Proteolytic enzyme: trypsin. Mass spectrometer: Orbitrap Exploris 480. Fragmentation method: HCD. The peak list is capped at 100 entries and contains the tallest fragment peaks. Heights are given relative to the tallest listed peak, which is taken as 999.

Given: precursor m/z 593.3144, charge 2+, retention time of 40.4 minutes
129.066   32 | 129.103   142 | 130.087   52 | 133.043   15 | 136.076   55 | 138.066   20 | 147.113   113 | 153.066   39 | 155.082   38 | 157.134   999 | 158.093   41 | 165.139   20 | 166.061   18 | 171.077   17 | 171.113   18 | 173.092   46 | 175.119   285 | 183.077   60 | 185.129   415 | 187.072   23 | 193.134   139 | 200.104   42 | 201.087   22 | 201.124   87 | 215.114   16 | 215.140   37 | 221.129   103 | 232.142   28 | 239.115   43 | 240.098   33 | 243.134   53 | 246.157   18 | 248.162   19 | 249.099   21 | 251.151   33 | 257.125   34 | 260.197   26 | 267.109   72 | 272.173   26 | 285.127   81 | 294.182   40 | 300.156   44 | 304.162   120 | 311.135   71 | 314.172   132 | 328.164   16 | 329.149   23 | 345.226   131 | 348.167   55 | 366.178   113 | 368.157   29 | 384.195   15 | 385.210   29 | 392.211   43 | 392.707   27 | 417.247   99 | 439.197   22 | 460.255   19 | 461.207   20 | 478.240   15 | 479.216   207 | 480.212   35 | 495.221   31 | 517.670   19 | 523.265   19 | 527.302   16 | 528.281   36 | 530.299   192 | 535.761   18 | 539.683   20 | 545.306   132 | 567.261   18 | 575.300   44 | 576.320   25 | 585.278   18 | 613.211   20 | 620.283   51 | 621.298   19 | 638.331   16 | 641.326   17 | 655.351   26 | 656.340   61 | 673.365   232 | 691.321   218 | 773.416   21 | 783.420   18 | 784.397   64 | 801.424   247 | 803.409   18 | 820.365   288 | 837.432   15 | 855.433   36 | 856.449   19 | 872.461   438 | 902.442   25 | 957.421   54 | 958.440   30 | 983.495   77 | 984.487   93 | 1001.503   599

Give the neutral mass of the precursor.
(m/z − 1.00728) × 2 = 1184.614 Da.

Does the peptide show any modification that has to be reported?
Negative.

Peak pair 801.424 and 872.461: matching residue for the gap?
It works out to 71.037, which fits alanine (A) (residue mass 71.037).

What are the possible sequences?
AIEAQQQLER
Match probability: 0.99
Competing matches: none found

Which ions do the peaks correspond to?
175.119: y1 | 304.162: y2 | 417.247: y3 | 545.306: y4 | 673.365: y5 | 801.424: y6 | 872.461: y7 | 1001.503: y8 | 185.129: b2 | 314.172: b3 | 385.210: b4 | 641.326: b6 | 158.093: y1-NH3 | 528.281: y4-NH3 | 655.351: y5-H2O | 656.340: y5-NH3 | 783.420: y6-H2O | 784.397: y6-NH3 | 392.211: y6-H2O++ | 392.707: y6-NH3++ | 855.433: y7-NH3 | 983.495: y8-H2O | 157.134: a2 | 173.092: internal EA-CO | 183.077: internal EA-H2O | 200.104: internal AQ | 201.087: internal EA | 215.140: internal IE-CO | 243.134: internal IE | 257.125: internal QQ | 311.135: internal EAQ-H2O | 328.164: internal AQQ | 329.149: internal EAQ
Probable second peptide in the scan: DLHEAC(+57.02)DLGR/2 at m/z 593.27, with 232.142: y2 | 345.226: y3 | 366.178: b3 | 460.255: y4 | 495.221: b4 | 620.283: y5 | 691.321: y6 | 820.365: y7 | 957.421: y8